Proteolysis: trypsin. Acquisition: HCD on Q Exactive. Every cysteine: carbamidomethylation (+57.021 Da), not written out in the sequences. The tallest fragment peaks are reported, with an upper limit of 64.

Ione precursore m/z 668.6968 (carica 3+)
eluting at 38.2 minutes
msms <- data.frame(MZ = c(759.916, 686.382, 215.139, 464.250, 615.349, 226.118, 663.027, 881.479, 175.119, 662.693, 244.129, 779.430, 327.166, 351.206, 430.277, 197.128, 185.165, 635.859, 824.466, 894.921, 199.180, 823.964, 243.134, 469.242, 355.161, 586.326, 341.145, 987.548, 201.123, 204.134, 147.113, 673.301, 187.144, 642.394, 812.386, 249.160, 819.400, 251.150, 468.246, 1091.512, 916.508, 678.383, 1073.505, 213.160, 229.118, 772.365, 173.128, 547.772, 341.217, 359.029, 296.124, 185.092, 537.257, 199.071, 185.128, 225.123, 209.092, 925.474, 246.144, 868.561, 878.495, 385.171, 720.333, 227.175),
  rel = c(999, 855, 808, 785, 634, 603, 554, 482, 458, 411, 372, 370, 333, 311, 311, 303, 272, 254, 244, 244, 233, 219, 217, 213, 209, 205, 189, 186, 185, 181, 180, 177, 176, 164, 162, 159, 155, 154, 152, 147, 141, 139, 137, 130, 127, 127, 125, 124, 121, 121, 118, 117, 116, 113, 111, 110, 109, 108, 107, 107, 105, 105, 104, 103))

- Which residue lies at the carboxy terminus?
  Arginine, R.

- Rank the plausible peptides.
  EIDKFTVIELDRDLAAR (0.99)

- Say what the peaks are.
  175.119 is y1 | 430.277 is y4 | 351.206 is y6^2 | 586.326 is y10^2 | 635.859 is y11^2 | 686.382 is y12^2 | 759.916 is y13^2 | 823.964 is y14^2 | 881.479 is y15^2 | 243.134 is b2 | 225.123 is b2-H2O | 468.246 is b4-H2O | 215.139 is a2 | 662.693 is prec-H2O^3 | 663.027 is prec-NH3^3 | 824.466 is y14^2 M+1

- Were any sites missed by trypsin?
  2 missed: after K4 and R12.

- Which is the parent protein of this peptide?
  Ribosomal RNA small subunit methyltransferase A (rsmA, B6EL48), residues 60 to 76.